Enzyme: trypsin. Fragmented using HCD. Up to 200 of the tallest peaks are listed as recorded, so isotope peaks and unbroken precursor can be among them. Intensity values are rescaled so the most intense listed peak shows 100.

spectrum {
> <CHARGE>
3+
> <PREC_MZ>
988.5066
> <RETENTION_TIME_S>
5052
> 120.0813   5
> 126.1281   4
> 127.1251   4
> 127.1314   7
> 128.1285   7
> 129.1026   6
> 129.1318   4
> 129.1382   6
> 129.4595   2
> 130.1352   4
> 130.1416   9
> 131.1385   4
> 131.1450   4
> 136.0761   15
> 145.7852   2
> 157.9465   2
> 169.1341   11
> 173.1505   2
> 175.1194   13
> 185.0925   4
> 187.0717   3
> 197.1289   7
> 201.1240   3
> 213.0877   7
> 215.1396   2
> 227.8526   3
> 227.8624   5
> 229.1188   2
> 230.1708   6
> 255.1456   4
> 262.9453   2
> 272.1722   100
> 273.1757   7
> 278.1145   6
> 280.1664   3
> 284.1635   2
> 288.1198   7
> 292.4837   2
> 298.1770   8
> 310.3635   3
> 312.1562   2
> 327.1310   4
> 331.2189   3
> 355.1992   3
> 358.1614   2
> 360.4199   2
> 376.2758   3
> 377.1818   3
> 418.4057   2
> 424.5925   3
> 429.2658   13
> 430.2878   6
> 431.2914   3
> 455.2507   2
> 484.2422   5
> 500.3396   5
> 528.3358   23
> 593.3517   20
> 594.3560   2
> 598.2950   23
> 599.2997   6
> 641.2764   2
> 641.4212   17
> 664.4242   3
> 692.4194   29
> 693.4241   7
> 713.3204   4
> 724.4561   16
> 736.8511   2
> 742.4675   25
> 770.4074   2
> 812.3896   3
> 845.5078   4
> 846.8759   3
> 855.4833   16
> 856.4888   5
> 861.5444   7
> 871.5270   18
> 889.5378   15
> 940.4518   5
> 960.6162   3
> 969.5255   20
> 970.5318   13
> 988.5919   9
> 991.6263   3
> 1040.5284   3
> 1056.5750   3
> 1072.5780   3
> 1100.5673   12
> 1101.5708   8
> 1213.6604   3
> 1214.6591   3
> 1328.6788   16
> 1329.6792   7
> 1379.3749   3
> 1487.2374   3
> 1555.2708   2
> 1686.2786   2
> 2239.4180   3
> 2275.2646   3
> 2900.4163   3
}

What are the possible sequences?
[TMT6plex]-TVYVYNMIDPVTGEIVQVDPNDPR
Probability correct: 0.99

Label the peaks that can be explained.
175.1194: y1, 272.1722: y2, 598.2950: y5, 713.3204: y6, 812.3896: y7, 940.4518: y8, 331.2189: b1, 430.2878: b2, 593.3517: b3, 692.4194: b4, 855.4833: b5, 969.5255: b6, 1100.5673: b7, 1213.6604: b8, 1328.6788: b9, 255.1456: y2-NH3, 664.4242: a4, 1072.5780: a7, 169.1341: internal PV-CO, 185.0925: internal DP-CO, 187.0717: internal GE, 197.1289: internal PV, 201.1240: internal VT, 213.0877: internal DP, 229.1188: internal ID, 278.1145: internal YN, 280.1664: internal PVT-H2O, 288.1198: internal TGE, 298.1770: internal PVT, 312.1562: internal DPV, 327.1310: internal DPN, 355.1992: internal PVTG, 377.1818: internal VYN, 484.2422: internal PVTGE, 136.0761: imm Y, 230.1708: intact tag, 126.1281: reporter ion, 127.1251: reporter ion, 127.1314: reporter ion, 128.1285: reporter ion, 129.1318: reporter ion, 129.1382: reporter ion, 130.1352: reporter ion, 130.1416: reporter ion, 131.1385: reporter ion, 131.1450: reporter ion, 273.1757: y2 M+1, 431.2914: b2 M+1, 594.3560: b3 M+1, 599.2997: y5 M+1, 693.4241: b4 M+1, 856.4888: b5 M+1, 970.5318: b6 M+1, 1101.5708: b7 M+1, 1214.6591: b8 M+1, 1329.6792: b9 M+1